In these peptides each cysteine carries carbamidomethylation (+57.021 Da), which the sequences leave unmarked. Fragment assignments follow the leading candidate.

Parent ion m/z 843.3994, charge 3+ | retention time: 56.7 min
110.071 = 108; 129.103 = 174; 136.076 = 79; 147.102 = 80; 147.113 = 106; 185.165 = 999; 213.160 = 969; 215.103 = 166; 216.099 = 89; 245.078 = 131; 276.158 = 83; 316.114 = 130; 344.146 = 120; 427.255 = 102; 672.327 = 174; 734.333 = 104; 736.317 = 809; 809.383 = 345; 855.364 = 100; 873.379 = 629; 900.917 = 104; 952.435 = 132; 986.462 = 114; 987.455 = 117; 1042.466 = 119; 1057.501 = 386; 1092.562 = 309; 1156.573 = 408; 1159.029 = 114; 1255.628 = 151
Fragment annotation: y1+ +K at 147.113, y2+ +E at 276.158, y6+ at 736.317, y7+ +H at 873.379, y8+ +I at 986.462, y9+ +A at 1057.501, y10+ +V at 1156.573, y11+ +V at 1255.628, y16++ at 900.917, b2+ +LV at 213.160, b4+ +VD at 427.255, y1-H2O+ at 129.103, y7-CH4SO+ at 809.383, y7-H2O+ at 855.364, y19-H2O++ at 1042.466, a2+ at 185.165, internal-VD at 215.103, internal-TN at 216.099, internal-DE at 245.078, internal-DEA at 316.114, internal-VDE at 344.146, immonium H at 110.071
Proposed peptides:
1. LVVDEATNDDNSVVAIHPDTM[+15.9949]EK (0.99)
Precursor mass error: +0.6 ppm; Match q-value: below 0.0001; Protein match: Cell division cycle protein 48 homolog (LOC101246391, A0A3Q7IMF7); Organism: Solanum lycopersicum

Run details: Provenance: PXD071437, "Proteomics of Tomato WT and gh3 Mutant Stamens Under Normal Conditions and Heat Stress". The sample originates from Solanum lycopersicum. enzyme=trypsin. Spectrometer: Q Exactive.